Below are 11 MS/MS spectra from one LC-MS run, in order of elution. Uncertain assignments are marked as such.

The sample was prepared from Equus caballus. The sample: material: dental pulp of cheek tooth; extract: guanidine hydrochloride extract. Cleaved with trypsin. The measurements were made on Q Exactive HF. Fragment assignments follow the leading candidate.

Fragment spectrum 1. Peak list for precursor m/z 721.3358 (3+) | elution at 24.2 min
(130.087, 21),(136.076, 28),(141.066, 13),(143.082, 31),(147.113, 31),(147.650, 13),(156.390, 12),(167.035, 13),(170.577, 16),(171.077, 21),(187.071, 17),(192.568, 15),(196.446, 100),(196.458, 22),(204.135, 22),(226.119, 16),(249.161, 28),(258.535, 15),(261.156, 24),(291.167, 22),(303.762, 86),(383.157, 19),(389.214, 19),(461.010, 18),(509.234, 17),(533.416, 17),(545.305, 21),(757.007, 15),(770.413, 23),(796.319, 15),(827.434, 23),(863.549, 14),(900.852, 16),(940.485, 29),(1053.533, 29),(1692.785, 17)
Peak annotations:
  147.113 y1 +K
  204.135 y2 +G
  261.156 y3 +G
  389.214 y4 +Q
  545.305 y6 +GV
  770.413 y8 +PQ
  827.434 y9 +G
  940.485 y10 +P(+15.99)
  1053.533 y11 +P(+15.99)
  796.319 b9
  130.087 y1-NH3
  383.157 internal-P(+15.99)GPD
  509.234 internal-P(+15.99)P(+15.99)GPQ
Candidates: {"GAP(+15.99)GPDGNNGAQGP(+15.99)P(+15.99)GPQGVQGGK": "35%", "none of these": "65%"}
Measured neutral mass: 2160.986 Da

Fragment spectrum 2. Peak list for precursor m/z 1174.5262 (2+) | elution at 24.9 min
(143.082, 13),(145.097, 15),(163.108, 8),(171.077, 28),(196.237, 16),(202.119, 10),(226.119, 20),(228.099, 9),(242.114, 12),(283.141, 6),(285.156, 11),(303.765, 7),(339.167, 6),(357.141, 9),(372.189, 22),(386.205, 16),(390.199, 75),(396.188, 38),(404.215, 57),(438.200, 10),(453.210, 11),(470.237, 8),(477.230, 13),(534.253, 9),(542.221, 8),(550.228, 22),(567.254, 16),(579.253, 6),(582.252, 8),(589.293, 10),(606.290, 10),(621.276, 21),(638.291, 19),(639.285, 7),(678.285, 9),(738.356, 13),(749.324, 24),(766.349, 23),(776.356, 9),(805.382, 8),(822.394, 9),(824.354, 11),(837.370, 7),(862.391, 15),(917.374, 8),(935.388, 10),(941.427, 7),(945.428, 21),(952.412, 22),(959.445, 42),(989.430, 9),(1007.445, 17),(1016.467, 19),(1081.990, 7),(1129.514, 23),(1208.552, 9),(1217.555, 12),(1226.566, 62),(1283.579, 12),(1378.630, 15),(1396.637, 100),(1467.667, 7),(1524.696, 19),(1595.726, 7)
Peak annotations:
  959.445 y11
  1016.467 y12 +G
  1129.514 y13 +P(+15.99)
  1226.566 y14 +P
  1283.579 y15 +G
  1396.637 y16 +P(+15.99)
  1467.667 y17 +A
  1524.696 y18 +G
  1595.726 y19 +A
  357.141 b4
  582.252 b6 +PQ
  824.354 b9 +GNA
  952.412 b11 +GA
  941.427 y11-H2O
  1208.552 y14-H2O
  1378.630 y16-H2O
  935.388 b11-NH3
  228.099 internal-P(+15.99)GG
  242.114 internal-GAP(+15.99)
  283.141 internal-GPQ
  339.167 internal-AP(+15.99)GP
  396.188 internal-P(+15.99)GPQ
  438.200 internal-P(+15.99)GPP(+15.99)G
  453.210 internal-P(+15.99)GPQG
  567.254 internal-P(+15.99)GPQGN
Candidates: {"GEP(+15.99)GPQGNAGAP(+15.99)GPP(+15.99)GP(+15.99)P(+15.99)GASGSP(+15.99)GGK": "35%", "none of these": "65%"}
Measured neutral mass: 2347.038 Da

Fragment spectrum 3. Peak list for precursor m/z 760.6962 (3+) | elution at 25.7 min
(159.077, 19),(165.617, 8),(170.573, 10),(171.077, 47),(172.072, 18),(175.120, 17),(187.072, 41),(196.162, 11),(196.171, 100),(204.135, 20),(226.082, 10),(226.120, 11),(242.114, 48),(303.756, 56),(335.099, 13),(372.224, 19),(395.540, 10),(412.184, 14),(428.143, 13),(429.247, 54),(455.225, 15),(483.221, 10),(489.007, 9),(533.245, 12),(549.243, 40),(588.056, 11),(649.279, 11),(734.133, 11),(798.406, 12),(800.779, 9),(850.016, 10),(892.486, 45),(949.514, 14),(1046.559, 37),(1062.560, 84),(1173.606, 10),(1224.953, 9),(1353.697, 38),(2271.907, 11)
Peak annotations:
  204.135 y2 +GK
  372.224 y4 +PA
  429.247 y5 +G
  892.486 y10
  949.514 y11 +G
  1062.560 y12 +P(+15.99)
  1353.697 y15 +PGH
  187.072 b2 +GE
  428.143 b5-NH3
  159.077 a2
  226.120 internal-GAP
  242.114 internal-P(+15.99)GA
  412.184 internal-P(+15.99)GAP(+15.99)G
  483.221 internal-P(+15.99)GAP(+15.99)GA
  533.245 internal-P(+15.99)GAPGH
Candidates: {"GENGSP(+15.99)GAP(+15.99)GAPGHP(+15.99)GPP(+15.99)GPVGPAGK": "25%", "GENGSP(+15.99)GAP(+15.99)GAP(+15.99)GHPGPP(+15.99)GPVGPAGK": "10%", "none of these": "65%"}
Positional isomers that this scan does not fully resolve.
Measured neutral mass: 2279.067 Da

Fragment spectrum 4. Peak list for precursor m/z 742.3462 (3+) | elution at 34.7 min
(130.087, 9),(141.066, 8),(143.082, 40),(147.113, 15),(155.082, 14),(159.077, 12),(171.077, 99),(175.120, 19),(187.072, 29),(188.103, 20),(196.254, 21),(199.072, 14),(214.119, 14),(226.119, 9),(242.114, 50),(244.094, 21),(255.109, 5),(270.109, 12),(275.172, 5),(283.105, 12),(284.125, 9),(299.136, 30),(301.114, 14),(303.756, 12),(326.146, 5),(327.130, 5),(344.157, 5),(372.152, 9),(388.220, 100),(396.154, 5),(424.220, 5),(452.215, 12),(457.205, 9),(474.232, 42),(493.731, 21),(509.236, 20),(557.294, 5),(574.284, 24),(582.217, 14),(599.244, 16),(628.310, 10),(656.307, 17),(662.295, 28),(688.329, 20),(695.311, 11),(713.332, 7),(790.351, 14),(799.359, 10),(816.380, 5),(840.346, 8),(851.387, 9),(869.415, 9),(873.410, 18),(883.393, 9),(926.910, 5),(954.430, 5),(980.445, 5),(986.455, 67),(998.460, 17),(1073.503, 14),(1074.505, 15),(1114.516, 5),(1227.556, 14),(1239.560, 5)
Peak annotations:
  147.113 y1 +K
  275.172 y3 +GA
  388.220 y4 +P(+15.99)
  574.284 y6 +GE
  688.329 y7 +N
  816.380 y8 +Q
  873.410 y9 +G
  986.455 y10 +P(+15.99)
  493.731 y10 2+
  1114.516 y12 +GA
  1227.556 y13 +P(+15.99)
  187.072 b2 +GE
  851.387 b10
  998.460 b11 +F
  1239.560 b14 +P(+15.99)GA
  130.087 y1-NH3
  799.359 y8-NH3
  980.445 b11-H2O
  159.077 a2
  242.114 internal-GP(+15.99)A
  283.105 internal-NGE-H2O
  284.125 internal-P(+15.99)GP(+15.99)
  299.136 internal-P(+15.99)GQ
  301.114 internal-NGE
  452.215 internal-PP(+15.99)GP(+15.99)A
  509.236 internal-PP(+15.99)GP(+15.99)AG
  599.244 internal-P(+15.99)GQNGE
Candidates: {"GEVGPP(+15.99)GP(+15.99)AGFP(+15.99)GAP(+15.99)GQNGEP(+15.99)GAK": "35%", "GEVGP(+15.99)P(+15.99)GPAGFP(+15.99)GAP(+15.99)GQNGEP(+15.99)GAK": "30%", "none of these": "35%"}
Positional isomers that this scan does not fully resolve.
Measured neutral mass: 2224.017 Da

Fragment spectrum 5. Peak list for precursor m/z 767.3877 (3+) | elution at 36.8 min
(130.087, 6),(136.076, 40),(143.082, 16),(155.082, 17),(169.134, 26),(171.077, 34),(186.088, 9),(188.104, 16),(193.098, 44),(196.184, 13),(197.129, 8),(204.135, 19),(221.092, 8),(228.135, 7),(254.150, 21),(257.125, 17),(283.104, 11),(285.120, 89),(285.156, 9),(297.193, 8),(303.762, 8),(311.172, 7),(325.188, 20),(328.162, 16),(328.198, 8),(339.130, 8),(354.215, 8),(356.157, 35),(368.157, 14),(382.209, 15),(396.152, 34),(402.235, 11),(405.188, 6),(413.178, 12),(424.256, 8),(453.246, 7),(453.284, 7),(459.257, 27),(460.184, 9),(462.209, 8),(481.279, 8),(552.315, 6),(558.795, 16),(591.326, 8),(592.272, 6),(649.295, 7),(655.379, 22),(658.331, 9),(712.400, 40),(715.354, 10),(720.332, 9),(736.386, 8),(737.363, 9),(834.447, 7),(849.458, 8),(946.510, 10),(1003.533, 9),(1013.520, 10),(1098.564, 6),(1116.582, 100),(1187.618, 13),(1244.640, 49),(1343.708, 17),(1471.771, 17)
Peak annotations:
  204.135 y2 +GK
  402.235 y4 +PT
  459.257 y5 +G
  655.379 y7 +PV
  712.400 y8 +G
  849.458 y9 +H
  946.510 y10 +P
  1003.533 y11 +G
  1116.582 y12 +P(+15.99)
  558.795 y12 2+
  1187.618 y13 +A
  1244.640 y14 +G
  1343.708 y15 +V
  1471.771 y17 +GA
  736.386 y17 2+
  834.447 y19 2+ +PV
  221.092 b2 +GY
  130.087 y1-NH3
  1098.564 y12-H2O
  193.098 a2
  143.082 internal-P(+15.99)G-CO
  155.082 internal-GP
  169.134 internal-PV-CO
  171.077 internal-P(+15.99)G
  186.088 internal-NA
  197.129 internal-PV
  228.135 internal-VGA
  254.150 internal-GPV
  285.120 internal-P(+15.99)GN
  285.156 internal-GAVG
  311.172 internal-GPVG
  325.188 internal-AGPV
  356.157 internal-P(+15.99)GNA
  405.188 internal-P(+15.99)GPH
  413.178 internal-P(+15.99)GNAG
  424.256 internal-PVGAV
  462.209 internal-P(+15.99)GPHG
  481.279 internal-PVGAVG
  136.076 imm Y
Candidates: {"GYP(+15.99)GNAGPVGAVGAP(+15.99)GPHGPVGPTGK": "70%", "none of these": "30%"}
Measured neutral mass: 2299.141 Da

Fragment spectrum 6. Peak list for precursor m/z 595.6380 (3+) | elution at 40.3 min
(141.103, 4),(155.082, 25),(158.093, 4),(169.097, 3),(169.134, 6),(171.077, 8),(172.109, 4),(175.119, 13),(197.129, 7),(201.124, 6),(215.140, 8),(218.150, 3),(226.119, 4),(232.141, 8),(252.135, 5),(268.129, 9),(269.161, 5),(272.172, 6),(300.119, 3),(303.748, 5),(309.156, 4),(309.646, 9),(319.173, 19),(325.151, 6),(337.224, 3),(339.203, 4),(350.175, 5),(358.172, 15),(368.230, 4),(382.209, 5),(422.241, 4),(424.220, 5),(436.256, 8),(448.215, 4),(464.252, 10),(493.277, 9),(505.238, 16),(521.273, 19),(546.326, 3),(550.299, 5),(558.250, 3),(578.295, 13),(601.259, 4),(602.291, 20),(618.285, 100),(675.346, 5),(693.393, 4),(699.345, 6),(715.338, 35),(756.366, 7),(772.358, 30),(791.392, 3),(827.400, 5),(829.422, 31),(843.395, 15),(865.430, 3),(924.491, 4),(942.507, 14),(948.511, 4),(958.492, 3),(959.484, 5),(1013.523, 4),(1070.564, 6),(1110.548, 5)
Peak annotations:
  175.119 y1 +R
  232.141 y2 +G
  319.173 y3 +S
  448.215 y4 +E
  505.238 y5 +G
  618.285 y6 +P(+15.99)
  309.646 y6 2+
  715.338 y7 +P
  358.172 y7 2+
  772.358 y8 +G
  843.395 y9 +A
  1110.548 y12 +PGL
  155.082 b2 +GP
  268.129 b3 +P(+15.99)
  325.151 b4 +G
  521.273 b6 +PV
  578.295 b7 +G
  675.346 b8 +P
  829.422 b10 +PG
  942.507 b11 +L
  1070.564 b13 +AG
  158.093 y1-NH3
  601.259 y6-NH3
  924.491 b11-H2O
  493.277 a6
  550.299 a7
  169.134 internal-PV-CO
  171.077 internal-P(+15.99)G
  197.129 internal-PV
  226.119 internal-AGP
  252.135 internal-GPP
  300.119 internal-P(+15.99)GE
  309.156 internal-GPPG
  339.203 internal-PGLA
  424.220 internal-P(+15.99)GPVG
  436.256 internal-PPGLA
  464.252 internal-PP(+15.99)GPV
Candidates: {"GPP(+15.99)GPVGPPGLAGPP(+15.99)GESGR": "65%", "none of these": "35%"}
Measured neutral mass: 1783.892 Da

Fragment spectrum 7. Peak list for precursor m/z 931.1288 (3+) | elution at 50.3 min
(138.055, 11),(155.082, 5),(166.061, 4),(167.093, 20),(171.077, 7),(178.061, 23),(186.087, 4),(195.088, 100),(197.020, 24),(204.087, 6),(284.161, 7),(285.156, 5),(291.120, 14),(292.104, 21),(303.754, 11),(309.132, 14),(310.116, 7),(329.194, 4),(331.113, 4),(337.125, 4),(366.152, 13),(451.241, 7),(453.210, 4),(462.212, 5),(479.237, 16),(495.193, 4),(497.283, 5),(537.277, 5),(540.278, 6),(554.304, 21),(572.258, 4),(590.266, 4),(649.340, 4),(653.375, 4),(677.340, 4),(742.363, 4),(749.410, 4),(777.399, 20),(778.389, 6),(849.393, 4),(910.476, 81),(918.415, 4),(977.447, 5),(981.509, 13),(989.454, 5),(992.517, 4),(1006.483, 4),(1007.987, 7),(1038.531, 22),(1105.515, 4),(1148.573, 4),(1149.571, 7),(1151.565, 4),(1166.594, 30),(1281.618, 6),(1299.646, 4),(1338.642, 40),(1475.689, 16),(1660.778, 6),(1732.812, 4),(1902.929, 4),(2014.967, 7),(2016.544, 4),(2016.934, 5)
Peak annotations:
  329.194 y3 +GPR
  497.283 y5 +PA
  554.304 y6 +G
  653.375 y7 +V
  910.476 y10 +P(+15.99)GS
  981.509 y11 +A
  1038.531 y12 +G
  1166.594 y13 +Q
  1281.618 y14 +D
  1338.642 y15 +G
  1475.689 y16 +H
  1660.778 y18 +GQ
  2014.967 y22
  1007.987 y22 2+
  195.088 b2 +GH
  309.132 b3 +N
  366.152 b4 +G
  479.237 b5 +L
  777.399 b8 +QGL
  537.277 y6-NH3
  1148.573 y13-H2O
  1149.571 y13-NH3
  291.120 b3-H2O
  292.104 b3-NH3
  462.212 b5-NH3
  590.266 b6-NH3
  1299.646 b14-NH3
  989.454 b21-NH3 2+
  167.093 a2
  451.241 a5
  749.410 a8
  155.082 internal-GP
  171.077 internal-P(+15.99)G
  186.087 internal-QG
  284.161 internal-GLP(+15.99)
  285.156 internal-NGL
  310.116 internal-HGD
  540.278 internal-P(+15.99)GLAGQ
Candidates: {"GHNGLQGLP(+15.99)GLAGQHGDQGAP(+15.99)GSVGPAGPR": "70%", "none of these": "30%"}
Measured neutral mass: 2790.365 Da

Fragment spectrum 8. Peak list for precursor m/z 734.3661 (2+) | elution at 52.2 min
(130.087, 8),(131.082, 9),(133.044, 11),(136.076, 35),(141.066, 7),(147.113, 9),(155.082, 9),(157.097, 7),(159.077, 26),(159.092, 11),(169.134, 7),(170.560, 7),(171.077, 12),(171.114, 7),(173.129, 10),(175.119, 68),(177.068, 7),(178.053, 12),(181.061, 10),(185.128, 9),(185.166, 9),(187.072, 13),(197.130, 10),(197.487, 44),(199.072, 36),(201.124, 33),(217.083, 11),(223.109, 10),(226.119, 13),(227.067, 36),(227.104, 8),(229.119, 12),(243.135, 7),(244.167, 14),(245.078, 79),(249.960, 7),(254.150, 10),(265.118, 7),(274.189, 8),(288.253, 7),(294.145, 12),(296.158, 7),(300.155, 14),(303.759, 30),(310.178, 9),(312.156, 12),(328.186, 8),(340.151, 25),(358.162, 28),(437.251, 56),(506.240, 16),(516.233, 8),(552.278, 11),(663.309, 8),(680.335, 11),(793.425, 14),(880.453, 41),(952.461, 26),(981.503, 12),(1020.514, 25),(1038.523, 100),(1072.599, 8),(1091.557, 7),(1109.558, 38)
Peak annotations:
  175.119 y1 +R
  274.189 y2 +V
  437.251 y3 +Y
  552.278 y4 +D
  680.335 y5 +Q
  793.425 y6 +L
  880.453 y7 +S
  981.503 y8 +T
  1038.523 y9 +G
  1109.558 y10 +A
  245.078 b2 +ED
  358.162 b3 +L
  663.309 y5-NH3
  1020.514 y9-H2O
  1091.557 y10-H2O
  227.067 b2-H2O
  340.151 b3-H2O
  217.083 a2
  131.082 internal-GT-CO
  141.066 internal-GT-H2O
  159.077 internal-GT
  173.129 internal-SL-CO
  185.128 internal-LA
  201.124 internal-SL
  229.119 internal-DL
  300.155 internal-DLA
  136.076 imm Y
Candidates: {"EDLAGTSLQDYVR at M+1": "99%"}
Theoretical neutral mass: 1465.7049 Da; Measured neutral mass: 1466.718 Da (M+1 peak); Order not shown by the fragments: E1-D2

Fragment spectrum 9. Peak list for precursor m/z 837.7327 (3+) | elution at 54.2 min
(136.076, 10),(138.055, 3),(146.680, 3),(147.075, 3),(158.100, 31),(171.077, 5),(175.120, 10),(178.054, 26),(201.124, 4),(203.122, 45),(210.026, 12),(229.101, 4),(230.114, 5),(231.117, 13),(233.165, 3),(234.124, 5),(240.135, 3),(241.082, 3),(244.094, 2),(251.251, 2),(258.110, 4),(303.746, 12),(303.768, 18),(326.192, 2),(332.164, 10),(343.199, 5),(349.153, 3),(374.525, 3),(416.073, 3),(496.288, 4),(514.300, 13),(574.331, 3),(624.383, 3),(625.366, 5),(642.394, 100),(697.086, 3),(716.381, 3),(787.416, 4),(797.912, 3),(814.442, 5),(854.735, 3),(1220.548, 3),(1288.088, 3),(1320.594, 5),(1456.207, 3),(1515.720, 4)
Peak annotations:
  642.394 y5
  814.442 y7 +GD
  1515.720 y14
  231.117 b2 +MV
  332.164 b3 +T
  624.383 y5-H2O
  625.366 y5-NH3
  203.122 a2
  201.124 internal-VT
  244.094 internal-DGA
  258.110 internal-GAE
  349.153 internal-SNF
  496.288 internal-PRLE
Candidates: {"MVTSNFLSDGAEEDSLGDPRLEK at M+1": "60%", "none of these": "40%"}
Measured neutral mass: 2510.176 Da (M+1 peak)

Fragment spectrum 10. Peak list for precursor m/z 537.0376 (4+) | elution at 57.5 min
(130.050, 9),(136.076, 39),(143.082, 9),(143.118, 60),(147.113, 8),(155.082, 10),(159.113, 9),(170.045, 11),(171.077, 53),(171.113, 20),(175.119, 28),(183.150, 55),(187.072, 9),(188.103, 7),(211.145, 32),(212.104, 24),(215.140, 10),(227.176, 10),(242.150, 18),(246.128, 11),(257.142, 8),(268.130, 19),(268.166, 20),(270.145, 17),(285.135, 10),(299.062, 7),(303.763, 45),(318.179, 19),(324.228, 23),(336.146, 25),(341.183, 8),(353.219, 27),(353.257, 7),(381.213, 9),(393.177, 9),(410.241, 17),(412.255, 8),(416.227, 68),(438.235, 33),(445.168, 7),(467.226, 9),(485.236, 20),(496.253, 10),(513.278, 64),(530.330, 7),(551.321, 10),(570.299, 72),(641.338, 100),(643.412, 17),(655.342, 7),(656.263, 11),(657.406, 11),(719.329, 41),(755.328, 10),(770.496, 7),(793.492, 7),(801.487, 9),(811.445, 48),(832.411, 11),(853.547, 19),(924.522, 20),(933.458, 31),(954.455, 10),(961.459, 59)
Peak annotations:
  175.119 y1 +R
  416.227 y4 +P(+15.99)GA
  513.278 y5 +P
  257.142 y5 2+
  570.299 y6 +G
  641.338 y7 +A
  811.445 y9 +GI
  924.522 y10 +L
  171.113 b2 +GL
  341.183 b4 +P(+15.99)G
  655.342 b8
  496.253 y5-NH3
  143.118 a2
  242.150 internal-GIA
  268.130 internal-P(+15.99)GP
  268.166 internal-GPL
  270.145 internal-P(+15.99)GV
  381.213 internal-P(+15.99)GPL
  438.235 internal-P(+15.99)GPLG
  485.236 internal-P(+15.99)GVAGS
  551.321 internal-P(+15.99)GPLGI
Candidates: {"GLP(+15.99)GVAGSLGEP(+15.99)GPLGIAGPP(+15.99)GAR": "35%", "none of these": "65%"}
Measured neutral mass: 2144.121 Da

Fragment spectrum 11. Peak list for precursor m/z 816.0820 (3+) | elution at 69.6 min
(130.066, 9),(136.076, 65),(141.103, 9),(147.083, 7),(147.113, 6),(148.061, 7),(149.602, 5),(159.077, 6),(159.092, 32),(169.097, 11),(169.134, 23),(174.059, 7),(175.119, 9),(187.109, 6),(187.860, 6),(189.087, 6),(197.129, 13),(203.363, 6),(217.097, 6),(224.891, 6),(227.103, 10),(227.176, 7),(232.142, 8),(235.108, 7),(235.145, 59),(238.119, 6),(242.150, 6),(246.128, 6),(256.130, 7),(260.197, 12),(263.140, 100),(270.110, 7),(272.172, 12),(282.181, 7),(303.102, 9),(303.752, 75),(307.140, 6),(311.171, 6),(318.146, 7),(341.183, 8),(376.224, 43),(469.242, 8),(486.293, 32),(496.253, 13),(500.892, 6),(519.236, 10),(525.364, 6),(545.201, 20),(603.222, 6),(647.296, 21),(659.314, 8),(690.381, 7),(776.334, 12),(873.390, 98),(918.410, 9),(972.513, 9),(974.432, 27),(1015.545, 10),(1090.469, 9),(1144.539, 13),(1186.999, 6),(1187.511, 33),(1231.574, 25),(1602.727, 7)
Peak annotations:
  175.119 y1 +R
  272.172 y2 +P
  519.236 y4 +SC(+57.02)
  647.296 y5 +Q
  776.334 y6 +E
  873.390 y7 +P
  974.432 y8 +T
  1144.539 y10 +GL
  1231.574 y11 +S
  1602.727 y14 +NWA
  263.140 b2 +YV
  376.224 b3 +L
  235.145 a2
  141.103 internal-PA-CO
  159.077 internal-AS
  169.097 internal-PA
  187.109 internal-SV
  227.103 internal-PE
  227.176 internal-LL
  238.119 internal-PAS-H2O
  256.130 internal-PAS
  282.181 internal-LPA
  469.242 internal-PASVN
  136.076 imm Y
  159.092 imm W
Candidates: {"YVLLPASVNWASGLTPEQSC(+57.02)PR at M+1": "98%"}
Theoretical neutral mass: 2444.2158 Da; Measured neutral mass: 2445.224 Da (M+1 peak); Order not shown by the fragments: Y1-V2, L4-V8, N9-A11, G13-L14, S19-C20